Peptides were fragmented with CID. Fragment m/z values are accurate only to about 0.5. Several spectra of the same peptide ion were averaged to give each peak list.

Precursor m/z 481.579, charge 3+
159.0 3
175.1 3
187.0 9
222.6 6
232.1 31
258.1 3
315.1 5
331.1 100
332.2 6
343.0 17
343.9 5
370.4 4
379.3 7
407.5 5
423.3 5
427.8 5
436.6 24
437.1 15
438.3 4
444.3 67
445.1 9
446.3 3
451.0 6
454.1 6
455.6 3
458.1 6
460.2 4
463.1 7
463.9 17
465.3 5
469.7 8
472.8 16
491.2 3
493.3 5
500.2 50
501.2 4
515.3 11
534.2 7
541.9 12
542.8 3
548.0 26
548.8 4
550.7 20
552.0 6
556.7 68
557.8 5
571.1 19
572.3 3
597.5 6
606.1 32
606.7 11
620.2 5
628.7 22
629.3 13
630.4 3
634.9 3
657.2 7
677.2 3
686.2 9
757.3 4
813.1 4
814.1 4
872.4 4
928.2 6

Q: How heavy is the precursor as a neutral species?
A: Subtract 1.00728 from the m/z and multiply the result by 3: 1441.715 Da.

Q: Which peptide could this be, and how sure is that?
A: DAGVDIDAGNALVGR, probability 0.99

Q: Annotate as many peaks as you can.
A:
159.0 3 a2
175.1 3 y1
187.0 9 b2
222.6 6 y4++
232.1 31 y2
258.1 3 y5++
315.1 5 none
331.1 100 y3
332.2 6 none
343.0 17 b4
343.9 5 none
370.4 4 none
379.3 7 none
407.5 5 none
423.3 5 none
427.8 5 none
436.6 24 y9++
437.1 15 none
438.3 4 none
444.3 67 y4
445.1 9 y4 13C
446.3 3 none
451.0 6 none
454.1 6 none
455.6 3 none
458.1 6 b5
460.2 4 none
463.1 7 none
463.9 17 none
465.3 5 none
469.7 8 none
472.8 16 none
491.2 3 none
493.3 5 y10++
500.2 50 b11++
501.2 4 none
515.3 11 y5
534.2 7 none
541.9 12 y11-H2O++
542.8 3 none
548.0 26 none
548.8 4 none
550.7 20 y11++
552.0 6 none
556.7 68 b12++
557.8 5 none
571.1 19 b6
572.3 3 none
597.5 6 none
606.1 32 b13++
606.7 11 none
620.2 5 none
628.7 22 y13++
629.3 13 y6
630.4 3 y6 13C
634.9 3 none
657.2 7 none
677.2 3 none
686.2 9 b7
757.3 4 none
813.1 4 none
814.1 4 none
872.4 4 y9
928.2 6 none

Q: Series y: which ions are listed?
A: y1, y2, y3, y4, y5, y6, y9, y10, y11 and y13.

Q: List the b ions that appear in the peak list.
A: b2, b4, b5, b6, b7, b11, b12 and b13.

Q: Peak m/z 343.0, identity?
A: You are looking at b4 at m/z 343.0, which corresponds to the first 4 residues (DAGV), charge 1+.